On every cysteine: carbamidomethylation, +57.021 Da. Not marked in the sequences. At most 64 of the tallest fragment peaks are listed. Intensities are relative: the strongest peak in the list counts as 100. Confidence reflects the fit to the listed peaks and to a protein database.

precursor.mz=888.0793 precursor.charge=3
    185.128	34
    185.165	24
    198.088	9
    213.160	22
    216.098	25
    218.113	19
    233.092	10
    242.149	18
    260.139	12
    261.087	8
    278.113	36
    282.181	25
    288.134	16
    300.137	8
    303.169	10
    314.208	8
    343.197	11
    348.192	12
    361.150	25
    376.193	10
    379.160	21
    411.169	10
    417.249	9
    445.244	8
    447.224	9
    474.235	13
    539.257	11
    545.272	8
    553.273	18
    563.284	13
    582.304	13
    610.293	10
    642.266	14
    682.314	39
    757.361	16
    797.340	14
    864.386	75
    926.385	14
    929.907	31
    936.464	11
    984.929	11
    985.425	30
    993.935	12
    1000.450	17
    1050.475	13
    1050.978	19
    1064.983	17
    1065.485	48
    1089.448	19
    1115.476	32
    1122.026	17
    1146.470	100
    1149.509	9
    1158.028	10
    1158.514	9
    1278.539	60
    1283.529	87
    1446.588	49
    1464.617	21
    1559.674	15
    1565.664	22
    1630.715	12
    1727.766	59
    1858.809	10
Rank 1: ALYNTLQMPALYHGYEDESYQR
How sure: high, 99%
PTMs: none; Chemical formula: C119H172N30O38S; Calculated monoisotopic mass: 2661.2170 Da; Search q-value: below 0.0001; Protein's organism: Dicentrarchus labrax; Residues whose order the peaks leave open: A1-L2, N4-T5, S19-R22
Matched peaks: 185.128: b2, 198.088: internal NT-18, 216.098: internal NT, 242.149: internal LQ, 278.113: internal YN, 282.181: internal PAL, 300.137: internal MPA, 343.197: internal TLQ, 348.192: b3, 361.150: internal YNT-18, 379.160: internal YNT, 445.244: internal PALY, 474.235: internal TLQM, 545.272: b5-18, 553.273: y4, 563.284: b5, 582.304: internal PALYH, 642.266: y10^2, 682.314: y5, 797.340: y6, 864.386: y14^2, 926.385: y7, 929.907: y15^2, 984.929: y16-18^2, 985.425: y16-17^2, 993.935: y16^2, 1050.475: y17^2, 1050.978: y17^2 13C, 1089.448: y8, 1146.470: y9, 1149.509: y19-17^2, 1158.028: y19^2, 1283.529: y10, 1446.588: y11, 1559.674: y12, 1630.715: y13, 1727.766: y14, 1858.809: y15

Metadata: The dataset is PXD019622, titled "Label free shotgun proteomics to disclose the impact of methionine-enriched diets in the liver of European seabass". Derived from Dicentrarchus labrax. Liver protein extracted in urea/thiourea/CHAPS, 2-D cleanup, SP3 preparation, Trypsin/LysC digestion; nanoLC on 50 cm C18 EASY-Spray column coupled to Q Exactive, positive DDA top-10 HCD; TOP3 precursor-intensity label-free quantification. Experimental condition: material: liver; time: 85 days of feeding. The peptides come from proteins digested with trypsin. The instrument was Q Exactive.